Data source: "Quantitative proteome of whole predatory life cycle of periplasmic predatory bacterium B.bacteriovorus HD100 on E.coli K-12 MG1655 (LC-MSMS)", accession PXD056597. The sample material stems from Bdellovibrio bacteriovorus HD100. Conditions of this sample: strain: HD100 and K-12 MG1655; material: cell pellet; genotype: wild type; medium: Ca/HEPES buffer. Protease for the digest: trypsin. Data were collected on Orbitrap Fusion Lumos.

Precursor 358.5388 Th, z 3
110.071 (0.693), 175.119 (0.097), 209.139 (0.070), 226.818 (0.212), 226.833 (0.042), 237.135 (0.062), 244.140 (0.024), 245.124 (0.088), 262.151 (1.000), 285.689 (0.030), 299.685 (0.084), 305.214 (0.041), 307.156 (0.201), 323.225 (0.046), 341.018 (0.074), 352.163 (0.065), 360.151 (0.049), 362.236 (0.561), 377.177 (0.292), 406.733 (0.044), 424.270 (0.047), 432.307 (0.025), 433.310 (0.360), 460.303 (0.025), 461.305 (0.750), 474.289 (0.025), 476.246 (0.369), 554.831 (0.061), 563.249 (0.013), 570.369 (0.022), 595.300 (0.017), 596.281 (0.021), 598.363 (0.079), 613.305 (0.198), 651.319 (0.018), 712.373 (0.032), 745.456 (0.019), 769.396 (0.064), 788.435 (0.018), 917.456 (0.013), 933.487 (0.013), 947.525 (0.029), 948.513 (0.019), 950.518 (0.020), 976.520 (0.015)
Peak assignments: y_1 (175.119) | y_2 (262.151) | y_3 (377.177) | y_4 (476.246) | y_5 (613.305) | y_5²⁺ (307.156) | y_6 (712.373) | b_1 (362.236) | b_2 (461.305) | b_3 (598.363) | b_3²⁺ (299.685) | b_5²⁺ (406.733) | y_2-H2O (244.140) | y_2-NH3 (245.124) | y_3-NH3 (360.151) | y_5-H2O (595.300) | y_5-NH3 (596.281) | a_2 (433.310) | a_3 (570.369) | VH-CO internal (209.139) | VH internal (237.135) | HVD internal (352.163) | immonium H (110.071) | cleaved tag (305.214)
Proposed peptide: [TMTpro]-GVHVDSR
Match confidence: almost certain
Formula: C39[13C]7H77N13[15N]2O14
Calculated mass: 1072.5950 Da
Precursor mass error: -0.4 ppm
Bonds covered: 6 of 6